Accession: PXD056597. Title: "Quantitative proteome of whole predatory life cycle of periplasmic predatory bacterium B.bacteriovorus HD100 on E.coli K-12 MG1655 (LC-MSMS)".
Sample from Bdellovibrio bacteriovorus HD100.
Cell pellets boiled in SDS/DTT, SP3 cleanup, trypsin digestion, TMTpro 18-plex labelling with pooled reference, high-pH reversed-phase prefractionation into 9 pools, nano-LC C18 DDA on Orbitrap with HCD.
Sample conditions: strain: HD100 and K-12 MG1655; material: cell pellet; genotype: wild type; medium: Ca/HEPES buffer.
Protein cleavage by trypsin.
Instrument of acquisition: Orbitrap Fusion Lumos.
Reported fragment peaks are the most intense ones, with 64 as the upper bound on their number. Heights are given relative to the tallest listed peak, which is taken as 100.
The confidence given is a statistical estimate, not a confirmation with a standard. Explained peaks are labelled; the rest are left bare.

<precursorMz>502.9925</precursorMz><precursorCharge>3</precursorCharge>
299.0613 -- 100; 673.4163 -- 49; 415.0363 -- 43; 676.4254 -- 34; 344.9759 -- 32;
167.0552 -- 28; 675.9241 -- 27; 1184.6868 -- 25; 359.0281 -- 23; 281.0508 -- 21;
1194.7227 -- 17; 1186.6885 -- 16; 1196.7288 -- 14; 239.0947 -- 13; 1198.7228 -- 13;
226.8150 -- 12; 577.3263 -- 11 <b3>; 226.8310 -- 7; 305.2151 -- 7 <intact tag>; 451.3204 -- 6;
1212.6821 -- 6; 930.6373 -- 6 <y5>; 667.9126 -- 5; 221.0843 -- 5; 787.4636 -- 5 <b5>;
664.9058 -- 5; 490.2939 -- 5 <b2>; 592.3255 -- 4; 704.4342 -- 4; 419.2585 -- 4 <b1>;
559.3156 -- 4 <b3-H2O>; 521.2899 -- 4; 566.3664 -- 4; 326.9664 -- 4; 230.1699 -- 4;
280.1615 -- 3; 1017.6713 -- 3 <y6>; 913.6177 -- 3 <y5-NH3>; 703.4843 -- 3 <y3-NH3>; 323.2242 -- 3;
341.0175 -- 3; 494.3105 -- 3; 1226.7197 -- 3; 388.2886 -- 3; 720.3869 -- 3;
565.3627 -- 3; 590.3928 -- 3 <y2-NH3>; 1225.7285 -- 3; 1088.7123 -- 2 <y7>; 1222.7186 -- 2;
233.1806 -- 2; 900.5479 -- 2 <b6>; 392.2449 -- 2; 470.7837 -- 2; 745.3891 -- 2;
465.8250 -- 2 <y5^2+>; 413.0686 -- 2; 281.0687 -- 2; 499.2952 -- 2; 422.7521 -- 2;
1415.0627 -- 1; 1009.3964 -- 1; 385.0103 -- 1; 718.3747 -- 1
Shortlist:
  [TMTpro]-NASPILK[TMTpro]R (90%)
Elemental formula: C55[13C]14H121N15[15N]4O17
Calculated monoisotopic mass: 1505.9539 Da
Mass error: +1.2 ppm
Matched intensity: 10%
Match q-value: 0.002
Neutral mass: 1505.956 Da